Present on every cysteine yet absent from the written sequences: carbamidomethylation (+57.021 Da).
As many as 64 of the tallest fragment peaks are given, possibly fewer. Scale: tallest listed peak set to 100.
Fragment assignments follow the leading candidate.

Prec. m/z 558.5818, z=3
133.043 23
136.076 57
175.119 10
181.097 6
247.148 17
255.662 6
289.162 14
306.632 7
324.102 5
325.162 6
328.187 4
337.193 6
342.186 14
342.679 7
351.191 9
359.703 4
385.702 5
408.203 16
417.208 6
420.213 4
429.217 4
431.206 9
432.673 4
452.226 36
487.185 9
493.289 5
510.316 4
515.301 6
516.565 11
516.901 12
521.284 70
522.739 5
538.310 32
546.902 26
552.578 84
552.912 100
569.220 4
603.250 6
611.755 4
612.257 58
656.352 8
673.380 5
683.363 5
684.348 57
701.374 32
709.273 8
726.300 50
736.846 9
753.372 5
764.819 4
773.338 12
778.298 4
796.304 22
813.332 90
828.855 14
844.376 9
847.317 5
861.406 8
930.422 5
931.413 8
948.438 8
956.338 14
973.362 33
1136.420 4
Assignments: 133.043: imm(C(cam)), 136.076: imm(Y), 175.119: y1+, 289.162: y2+, 306.632: y4++, 324.102: internal YC, 325.162: b3-NH3+, 342.186: b3+, 342.679: b6-NH3++, 351.191: b6++, 431.206: b7++, 452.226: y3+, 487.185: y7++, 510.316: a5+, 521.284: b5-NH3+, 522.739: b9-H2O++, 538.310: b5+, 552.578: precursor-H2O+++, 552.912: precursor-H2O+++ 13C, 603.250: b10-NH3++, 611.755: b10++, 612.257: y4+, 673.380: a6+, 683.363: b6-H2O+, 684.348: b6-NH3+, 701.374: b6+, 709.273: y5-NH3+, 726.300: y5+, 764.819: y12-NH3++, 773.338: y12++, 796.304: y6-NH3+, 813.332: y6+, 844.376: b7-NH3+, 861.406: b7+, 930.422: b8-H2O+, 931.413: b8-NH3+, 948.438: b8+, 956.338: y7-NH3+, 973.362: y7+, 1136.420: y8+
Interpretation: QGRPVYCSNCYNR
Match confidence: confident, 99%
PTMs: only the fixed ones
Molecular formula: C68H104N24O22S2
Theoretical neutral mass: 1672.7198 Da
Precursor mass error: +2.2 ppm
Matched intensity: 83%
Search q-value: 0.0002
Source protein: Zinc-binding protein (cbdbB26, A0A916KMY3)
Protein positions: 89-101
Observed mass: 1672.724 Da
Residues whose order the peaks leave open: G2-R3, P4-V5

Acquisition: Sample species: Dehalococcoides mccartyi CBDB1. Urea lysis with freeze/thaw and sonication, DTT/IAA, trypsin digestion, C18 desalting; acetyl-lysine peptides enriched with PTMScan antibody beads; nanoLC C18 100 min gradient, Orbitrap Fusion or Q Exactive HF, HCD data-dependent acquisition. Sample details: strain: CBDB1; material: cells; medium: carbonate-buffered synthetic medium with acetate, hydrogen and 1,2,3-trichlorobenzene. Digestion: trypsin.